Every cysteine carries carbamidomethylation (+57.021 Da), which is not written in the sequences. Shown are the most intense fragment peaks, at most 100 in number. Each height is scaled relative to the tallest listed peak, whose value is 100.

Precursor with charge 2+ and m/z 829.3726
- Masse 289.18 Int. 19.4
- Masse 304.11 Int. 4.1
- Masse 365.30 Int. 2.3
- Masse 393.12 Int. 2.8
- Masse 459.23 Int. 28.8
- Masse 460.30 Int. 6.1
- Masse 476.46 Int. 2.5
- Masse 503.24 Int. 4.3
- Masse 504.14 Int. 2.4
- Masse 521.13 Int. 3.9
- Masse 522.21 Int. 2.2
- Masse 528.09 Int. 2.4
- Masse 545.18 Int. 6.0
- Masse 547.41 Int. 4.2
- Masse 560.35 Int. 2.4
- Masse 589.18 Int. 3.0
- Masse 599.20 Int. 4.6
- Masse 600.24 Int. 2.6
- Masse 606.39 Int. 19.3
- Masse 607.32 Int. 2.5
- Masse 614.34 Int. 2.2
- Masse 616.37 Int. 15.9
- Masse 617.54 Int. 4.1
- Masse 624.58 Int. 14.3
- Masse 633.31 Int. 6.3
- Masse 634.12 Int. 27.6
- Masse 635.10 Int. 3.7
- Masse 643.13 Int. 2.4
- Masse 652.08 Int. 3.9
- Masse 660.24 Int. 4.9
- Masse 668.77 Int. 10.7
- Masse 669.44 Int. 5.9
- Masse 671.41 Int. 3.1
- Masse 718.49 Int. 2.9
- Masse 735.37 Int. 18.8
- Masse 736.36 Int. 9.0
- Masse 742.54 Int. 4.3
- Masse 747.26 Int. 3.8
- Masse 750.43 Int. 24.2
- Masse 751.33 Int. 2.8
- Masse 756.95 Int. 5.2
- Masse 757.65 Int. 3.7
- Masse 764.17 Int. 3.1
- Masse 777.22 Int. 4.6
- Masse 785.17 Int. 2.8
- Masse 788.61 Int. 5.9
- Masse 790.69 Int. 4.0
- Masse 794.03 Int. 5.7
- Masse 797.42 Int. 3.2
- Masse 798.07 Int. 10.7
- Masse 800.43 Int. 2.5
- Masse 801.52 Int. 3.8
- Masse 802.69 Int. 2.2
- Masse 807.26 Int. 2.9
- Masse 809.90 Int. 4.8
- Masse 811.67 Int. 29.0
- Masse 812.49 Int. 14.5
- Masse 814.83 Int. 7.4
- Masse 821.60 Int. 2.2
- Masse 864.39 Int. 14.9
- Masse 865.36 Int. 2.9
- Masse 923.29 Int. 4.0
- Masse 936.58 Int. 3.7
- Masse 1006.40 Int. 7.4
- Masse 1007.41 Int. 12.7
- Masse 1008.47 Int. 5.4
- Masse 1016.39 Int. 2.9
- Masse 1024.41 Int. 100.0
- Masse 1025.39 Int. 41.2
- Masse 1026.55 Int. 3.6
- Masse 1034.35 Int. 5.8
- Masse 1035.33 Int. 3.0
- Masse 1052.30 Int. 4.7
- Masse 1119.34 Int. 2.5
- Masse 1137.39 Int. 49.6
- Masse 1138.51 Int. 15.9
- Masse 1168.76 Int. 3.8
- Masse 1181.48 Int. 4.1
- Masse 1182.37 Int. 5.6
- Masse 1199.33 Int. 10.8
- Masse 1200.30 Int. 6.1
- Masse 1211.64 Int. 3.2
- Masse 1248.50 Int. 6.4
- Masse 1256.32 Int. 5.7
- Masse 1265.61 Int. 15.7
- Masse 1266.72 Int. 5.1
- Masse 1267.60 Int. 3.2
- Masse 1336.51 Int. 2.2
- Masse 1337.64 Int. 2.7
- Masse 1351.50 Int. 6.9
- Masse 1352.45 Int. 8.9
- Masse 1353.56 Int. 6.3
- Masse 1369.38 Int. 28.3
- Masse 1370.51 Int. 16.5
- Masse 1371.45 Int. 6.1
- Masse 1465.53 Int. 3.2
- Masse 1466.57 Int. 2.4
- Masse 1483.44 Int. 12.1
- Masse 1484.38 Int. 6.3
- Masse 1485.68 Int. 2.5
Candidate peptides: {"ASYAQICEEM[Oxidation]GINR": 0.99}
Chemical formula: C67H108N20O25S2; Monoisotopic mass: 1656.7236 Da; From protein: Paraflagellar rod component (Tb08.30K1.530, Q57TU7); Residues: 21-34; Neutral mass: 1656.731 Da; Order taken from the database: A1-S2, G11-I12
Labelled peaks: y2 = 289.18, y4 = 459.23, y6 = 735.37, y7 = 864.39, y8 = 1024.41, y9 = 1137.39, y10 = 1265.61, y11 = 1336.51, y11 2+ = 668.77, y12 2+ = 750.43, b4 = 393.12, b5 = 521.13, b6 = 634.12, b8 = 923.29, b9 = 1052.30, b10 = 1199.33, b12 = 1369.38, b13 = 1483.44, y8-H2O = 1006.40, y8-NH3 = 1007.41, y10-NH3 = 1248.50, b3-H2O = 304.11, b5-H2O = 503.24, b6-H2O = 616.37, b7-NH3 = 777.22, b9-H2O = 1034.35, b10-H2O = 1181.48, b10-NH3 = 1182.37, b12-H2O = 1351.50, b12-NH3 = 1352.45, b13-H2O = 1465.53, a4 = 365.30, y5 or a6 = 606.39, y4 13C = 460.30, b6-H2O 13C = 617.54, b6 13C = 635.10, y6 13C = 736.36, y7 13C = 865.36, y8-NH3 13C = 1008.47, y8 13C = 1025.39, y9 13C = 1138.51, b10 13C = 1200.30, y10 13C = 1266.72, b12-NH3 13C = 1353.56, b12 13C = 1370.51, b13 13C = 1484.38

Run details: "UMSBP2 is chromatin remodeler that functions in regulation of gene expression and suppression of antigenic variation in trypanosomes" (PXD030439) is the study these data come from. This one is from Trypanosoma brucei. Sample conditions: material: cell lysate; treatment: affinity pull-down with TbUMSBP2 bait; extract: high-salt eluate, SDS-PAGE gel band, tryptic digest. The proteins underwent trypsin digestion. Instrument = LTQ Orbitrap; fragmentation = CID. Fragments were measured at unit resolution, so match them within 0.5 m/z.